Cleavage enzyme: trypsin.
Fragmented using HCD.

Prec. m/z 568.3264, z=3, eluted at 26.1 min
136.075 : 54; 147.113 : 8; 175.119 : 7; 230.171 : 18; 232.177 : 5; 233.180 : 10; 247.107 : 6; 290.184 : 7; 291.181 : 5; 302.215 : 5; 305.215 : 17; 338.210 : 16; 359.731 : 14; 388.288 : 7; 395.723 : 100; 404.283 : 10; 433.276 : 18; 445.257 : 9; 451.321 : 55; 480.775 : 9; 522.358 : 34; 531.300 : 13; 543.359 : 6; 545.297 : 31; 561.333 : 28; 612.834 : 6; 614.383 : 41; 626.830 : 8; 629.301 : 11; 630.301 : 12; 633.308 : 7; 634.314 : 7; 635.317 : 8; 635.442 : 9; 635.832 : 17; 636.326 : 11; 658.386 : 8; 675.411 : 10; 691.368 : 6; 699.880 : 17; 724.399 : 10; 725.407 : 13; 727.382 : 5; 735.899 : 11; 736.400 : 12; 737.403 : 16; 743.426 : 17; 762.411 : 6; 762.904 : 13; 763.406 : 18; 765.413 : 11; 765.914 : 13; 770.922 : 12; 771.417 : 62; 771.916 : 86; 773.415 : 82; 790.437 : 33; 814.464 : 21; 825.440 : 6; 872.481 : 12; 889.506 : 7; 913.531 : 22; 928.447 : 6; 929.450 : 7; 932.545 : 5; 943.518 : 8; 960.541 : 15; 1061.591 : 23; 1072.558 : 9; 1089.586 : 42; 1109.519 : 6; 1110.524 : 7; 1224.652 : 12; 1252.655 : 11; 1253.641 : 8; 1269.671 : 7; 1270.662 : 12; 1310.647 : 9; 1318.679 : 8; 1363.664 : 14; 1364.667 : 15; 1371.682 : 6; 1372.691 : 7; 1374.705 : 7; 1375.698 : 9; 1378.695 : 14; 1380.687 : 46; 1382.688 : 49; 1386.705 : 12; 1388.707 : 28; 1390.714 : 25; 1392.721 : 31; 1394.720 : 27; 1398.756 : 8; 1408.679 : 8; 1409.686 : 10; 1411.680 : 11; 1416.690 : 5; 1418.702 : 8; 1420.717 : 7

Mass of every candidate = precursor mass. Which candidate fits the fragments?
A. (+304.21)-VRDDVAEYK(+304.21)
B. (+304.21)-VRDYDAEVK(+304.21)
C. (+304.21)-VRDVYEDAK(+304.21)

Option A. The counts of b and y ions that match are 18 for A, 6 for B and 7 for C.

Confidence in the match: secure
Annotated peaks:
b(4)++ 395.723
b(4)-NH3 773.415
y(1) 451.321
imm. Y 136.075
b(7) 1089.586
y(2) 614.383
b(4) 790.437
b(7)++ 545.297
a(7) 1061.591
y(5) 913.531
y(4) 814.464
whole tag 305.215
y(3) 743.426
b(3)++ 338.210
b(6) 960.541
a(8) 1224.652
b(5)-NH3 872.481
b(8) 1252.655
b(3) 675.411
b(1) 404.283
b(6)++ 480.775
b(5)++ 445.257
b(7)-NH3 1072.558
b(8)++ 626.830
b(3)-NH3 658.386
b(6)-NH3 943.518
b(5) 889.506
b(2)-NH3 543.359
a(6) 932.545